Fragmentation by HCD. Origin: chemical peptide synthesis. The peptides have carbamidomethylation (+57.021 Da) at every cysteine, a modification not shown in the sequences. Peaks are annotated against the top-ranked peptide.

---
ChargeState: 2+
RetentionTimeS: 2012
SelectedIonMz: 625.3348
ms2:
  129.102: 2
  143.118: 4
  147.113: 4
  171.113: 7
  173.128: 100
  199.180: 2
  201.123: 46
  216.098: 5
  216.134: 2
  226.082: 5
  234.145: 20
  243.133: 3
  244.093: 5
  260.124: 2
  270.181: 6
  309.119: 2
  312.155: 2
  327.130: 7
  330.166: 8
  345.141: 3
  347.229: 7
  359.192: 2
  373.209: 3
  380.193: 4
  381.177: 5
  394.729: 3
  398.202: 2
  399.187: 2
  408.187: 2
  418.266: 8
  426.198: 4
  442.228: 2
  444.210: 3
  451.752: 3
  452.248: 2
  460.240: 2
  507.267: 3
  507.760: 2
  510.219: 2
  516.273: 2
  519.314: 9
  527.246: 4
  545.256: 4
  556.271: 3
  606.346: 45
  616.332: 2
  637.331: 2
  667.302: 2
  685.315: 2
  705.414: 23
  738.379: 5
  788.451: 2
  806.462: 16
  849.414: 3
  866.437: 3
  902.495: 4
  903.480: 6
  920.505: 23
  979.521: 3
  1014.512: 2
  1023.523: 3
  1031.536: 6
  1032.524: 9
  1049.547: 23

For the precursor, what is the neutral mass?
The value is 1248.655 Da, the product of (m/z − 1.00728) and 2.

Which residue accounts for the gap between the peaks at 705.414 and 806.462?
The two peaks differ by 101.048; this matches threonine (T), residue mass 101.048.

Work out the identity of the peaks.
y1-H2O	129.102
y1	147.113
a2	173.128
b2	201.123
internal NT	216.098
y2-H2O	216.134
internal EN-H2O	226.082
y2	234.145
internal LE	243.133
internal EN	244.093
internal STA	260.124
b3-H2O	312.155
internal ENT-H2O	327.130
b3	330.166
internal ENT	345.141
y3	347.229
internal VSTA	359.192
internal STAI	373.209
y8-H2O++	394.729
y4	418.266
b4-H2O	426.198
b4	444.210
y9-H2O++	451.752
y9-NH3++	452.248
y10-H2O++	516.273
y5	519.314
b5-H2O	527.246
b5	545.256
y6	606.346
precursor-H2O++	616.332
y7	705.414
y8-H2O	788.451
y8	806.462
y9-H2O	902.495
y9-NH3	903.480
y9	920.505
y10-H2O	1031.536
y10-NH3	1032.524
y10	1049.547

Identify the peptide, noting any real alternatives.
SLENTVSTAISK
Conf.: confident, 99%
Lower-ranked matches: -
Further peaks fit a co-eluting peptide: AVVLQTGFNTAK, 2+, precursor 624.85. Ions: b2 171.113, b3 270.181, y6 637.331, y7 738.379, y8 866.437, y9 979.521